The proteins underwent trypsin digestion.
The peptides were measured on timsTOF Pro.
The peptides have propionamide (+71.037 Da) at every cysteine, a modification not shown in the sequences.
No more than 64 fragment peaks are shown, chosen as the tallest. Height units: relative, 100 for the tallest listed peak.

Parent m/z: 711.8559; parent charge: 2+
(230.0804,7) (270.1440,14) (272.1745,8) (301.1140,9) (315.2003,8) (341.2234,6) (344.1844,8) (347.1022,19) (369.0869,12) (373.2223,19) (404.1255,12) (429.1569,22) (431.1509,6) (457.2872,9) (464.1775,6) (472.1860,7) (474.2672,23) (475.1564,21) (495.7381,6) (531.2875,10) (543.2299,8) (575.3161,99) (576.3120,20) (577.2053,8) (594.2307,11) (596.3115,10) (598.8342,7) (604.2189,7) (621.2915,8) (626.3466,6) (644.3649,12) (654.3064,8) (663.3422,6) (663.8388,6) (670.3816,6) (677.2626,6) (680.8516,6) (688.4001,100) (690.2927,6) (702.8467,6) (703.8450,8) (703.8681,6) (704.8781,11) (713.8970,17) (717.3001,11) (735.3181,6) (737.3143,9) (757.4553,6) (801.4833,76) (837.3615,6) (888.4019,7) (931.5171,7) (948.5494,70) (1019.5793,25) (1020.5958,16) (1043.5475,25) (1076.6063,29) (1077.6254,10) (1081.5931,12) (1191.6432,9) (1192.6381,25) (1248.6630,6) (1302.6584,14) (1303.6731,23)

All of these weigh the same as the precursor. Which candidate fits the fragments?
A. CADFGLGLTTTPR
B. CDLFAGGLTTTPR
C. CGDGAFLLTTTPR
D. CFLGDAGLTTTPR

Answer C: CGDGAFLLTTTPR. b and y ions matched in the spectrum: 7 for A, 7 for B, 16 for C and 7 for D.

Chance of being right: 99%
Peak annotations: 272.1745 is y2+ | 373.2223 is y3+ | 474.2672 is y4+ | 575.3161 is y5+ | 688.4001 is y6+ | 801.4833 is y7+ | 948.5494 is y8+ | 1019.5793 is y9+ | 1076.6063 is y10+ | 1191.6432 is y11+ | 596.3115 is y11++ | 1248.6630 is y12+ | 347.1022 is b3+ | 404.1255 is b4+ | 475.1564 is b5+ | 735.3181 is b7+ | 670.3816 is y6-H2O+ | 931.5171 is y8-NH3+ | 604.2189 is b6-H2O+ | 717.3001 is b7-H2O+ | 702.8467 is precursor-H2O++ | 301.1140 is GDGA internal